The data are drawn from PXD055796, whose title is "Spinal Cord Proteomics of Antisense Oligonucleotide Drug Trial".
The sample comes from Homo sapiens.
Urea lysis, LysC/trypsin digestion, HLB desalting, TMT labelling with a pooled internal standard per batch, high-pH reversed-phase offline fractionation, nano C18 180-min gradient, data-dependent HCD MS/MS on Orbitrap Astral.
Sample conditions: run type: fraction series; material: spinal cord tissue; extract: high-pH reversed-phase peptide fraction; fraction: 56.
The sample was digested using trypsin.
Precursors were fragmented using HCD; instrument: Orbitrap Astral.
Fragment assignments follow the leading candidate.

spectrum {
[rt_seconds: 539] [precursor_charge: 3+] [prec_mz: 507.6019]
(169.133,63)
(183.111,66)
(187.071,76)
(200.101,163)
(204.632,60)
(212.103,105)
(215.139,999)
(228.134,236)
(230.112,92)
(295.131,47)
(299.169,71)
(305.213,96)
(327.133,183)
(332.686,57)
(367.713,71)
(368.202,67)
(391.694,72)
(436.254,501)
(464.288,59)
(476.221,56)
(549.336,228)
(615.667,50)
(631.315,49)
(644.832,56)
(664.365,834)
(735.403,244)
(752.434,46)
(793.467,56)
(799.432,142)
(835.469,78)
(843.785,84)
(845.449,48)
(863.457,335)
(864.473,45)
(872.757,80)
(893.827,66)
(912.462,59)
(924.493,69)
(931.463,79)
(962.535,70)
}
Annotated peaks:
y2 +PV: 215.139
b1 +(tmtpro)-M: 436.254
b2 +L: 549.336
b3 +D: 664.365
b4 +A: 735.403
b5 +Q: 863.457
b6 +V: 962.535
b5-H2O: 845.449
a5: 835.469
int. DA: 187.071
int. AQ: 200.101
int. QT-H2O: 212.103
int. QV: 228.134
int. QT: 230.112
int. AQV: 299.169
intact tag: 305.213
Possible sequences:
1) (tmtpro)-MLDAQVQTDPV - 0.99
PTMs: a TMTpro tag on the N-terminus; Elemental formula: C59[13C]7H110N14[15N]2O22S; Share of listed intensity explained: 71%; Bond coverage: 7 of 10; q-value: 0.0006; Residues the ladder does not order: Q7-D9, P10-V11